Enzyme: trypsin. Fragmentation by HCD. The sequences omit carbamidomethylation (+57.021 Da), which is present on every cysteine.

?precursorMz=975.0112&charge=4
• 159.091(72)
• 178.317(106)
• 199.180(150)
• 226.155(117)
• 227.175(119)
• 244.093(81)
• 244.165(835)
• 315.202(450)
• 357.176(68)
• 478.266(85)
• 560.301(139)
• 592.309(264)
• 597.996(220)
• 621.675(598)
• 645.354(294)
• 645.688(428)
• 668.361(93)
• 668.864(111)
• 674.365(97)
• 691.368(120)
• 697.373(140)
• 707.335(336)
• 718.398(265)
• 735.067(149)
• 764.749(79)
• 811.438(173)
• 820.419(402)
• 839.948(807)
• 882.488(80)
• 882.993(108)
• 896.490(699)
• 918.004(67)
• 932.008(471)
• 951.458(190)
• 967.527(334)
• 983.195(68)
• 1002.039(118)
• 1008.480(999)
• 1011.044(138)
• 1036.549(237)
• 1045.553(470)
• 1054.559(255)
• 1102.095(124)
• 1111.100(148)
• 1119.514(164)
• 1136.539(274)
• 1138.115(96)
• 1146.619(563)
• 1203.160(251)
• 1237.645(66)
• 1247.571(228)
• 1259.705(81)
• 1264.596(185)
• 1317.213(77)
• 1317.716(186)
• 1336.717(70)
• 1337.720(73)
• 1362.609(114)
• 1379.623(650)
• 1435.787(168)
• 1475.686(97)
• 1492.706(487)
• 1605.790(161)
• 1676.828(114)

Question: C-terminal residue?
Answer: That is lysine (K).

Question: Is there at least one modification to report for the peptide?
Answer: No.

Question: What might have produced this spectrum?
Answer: LLAEKDRPQADVVWGLAASSLAILDQQGMLDNYAPK
Estimated probability: 99%

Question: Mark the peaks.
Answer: 1008.480 y9, 244.165 y2, 839.948 b15^2, 896.490 b16^2, 1379.623 y12, 621.675 b17^3, 1146.619 b22^2, 1492.706 y13, 932.008 b17^2, 1045.553 b20-H2O^2, 315.202 y3, 645.688 b18^3 iso1, 820.419 y7, 707.335 y6, 967.527 b18^2, 645.354 b18^3, 1136.539 y10, 718.398 b13^2, 592.309 y5, 1054.559 b20^2, 1203.160 b23^2, 1247.571 y11-NH3, 597.996 b16^3, 951.458 y8, 1317.716 b25^2 iso1, 1264.596 y11, 811.438 b14^2, 1435.787 b13, 1119.514 y10-NH3, 1605.790 y14, 199.180 a2, 1111.100 b21^2, 560.301 b15^3, 1011.044 b19^2, 1102.095 b21-H2O^2, 227.175 b2, 1002.039 b19-H2O^2, 226.155 y2-H2O, 1362.609 y12-NH3, 1676.828 y15, 668.864 b12^2, 674.365 b19^3, 1475.686 y13-NH3, 1138.115 b22-NH3^2, 478.266 y4, 244.093 internal DQ, 1259.705 b24^2, 764.749 b22^3, 1317.213 b25^2, 1337.720 b12 iso1, 159.091 immonium W, 1336.717 b12, 357.176 internal LDQ, 1237.645 b11

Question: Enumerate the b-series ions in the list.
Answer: b2, b11, b12, b13, b14, b15, b16, b17, b18, b19, b20, b21, b22, b23, b24 and b25.

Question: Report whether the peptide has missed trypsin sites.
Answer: The sequence shows 1: after K5.

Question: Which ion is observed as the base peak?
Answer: For m/z 1008.480, the assignment is y9: the last 9 residues (GMLDNYAPK), charge 1+.

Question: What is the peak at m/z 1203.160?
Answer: The peak at m/z 1203.160 comes from b23^2, that is, the first 23 residues (LLAEKDRPQADVVWGLAASSLAI), charge 2+.